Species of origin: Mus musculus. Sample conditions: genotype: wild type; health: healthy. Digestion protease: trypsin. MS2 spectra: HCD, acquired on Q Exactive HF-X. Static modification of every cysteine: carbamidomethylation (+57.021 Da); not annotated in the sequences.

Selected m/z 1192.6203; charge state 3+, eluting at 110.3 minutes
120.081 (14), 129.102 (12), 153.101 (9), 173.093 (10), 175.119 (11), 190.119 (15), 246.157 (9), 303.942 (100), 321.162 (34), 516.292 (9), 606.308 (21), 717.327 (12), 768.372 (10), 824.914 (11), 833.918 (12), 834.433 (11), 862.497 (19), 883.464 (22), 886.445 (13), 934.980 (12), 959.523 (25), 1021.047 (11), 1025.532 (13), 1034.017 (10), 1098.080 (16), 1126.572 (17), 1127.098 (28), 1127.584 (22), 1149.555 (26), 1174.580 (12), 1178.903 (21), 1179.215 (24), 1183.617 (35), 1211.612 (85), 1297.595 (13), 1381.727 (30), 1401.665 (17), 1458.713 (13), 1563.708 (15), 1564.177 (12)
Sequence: LCTLAHQLHAAYSSLVTSLQGLPEVQQQAGQAR
Probability correct: 0.90
PTMs: only the fixed ones; Calculated mass: 3574.8314 Da; Precursor error: +2.1 ppm; Explained intensity: 36%; Backbone bonds with an ion: 8 of 32; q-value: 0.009; Protein: Perilipin-4 (Plin4, O88492); Position in protein: 1306-1338; Protein's organism: Mus musculus; Measured neutral mass: 3574.839 Da; Residues whose order the peaks leave open: L1-L15, T17-Q20, P23-V25, Q26-Q31
Interpreted peaks:
- 175.12: y1
- 246.16: y2
- 886.45: y8
- 1211.61: y11
- 606.31: y11(2+)
- 1381.73: y13
- 833.92: b15(2+)
- 883.46: b16(2+)
- 1098.08: b20(2+)
- 1126.57: b21(2+)
- 1127.58: b10-18
- 768.37: b14-18(2+)
- 824.91: b15-18(2+)
- 1025.53: b19-17(2+)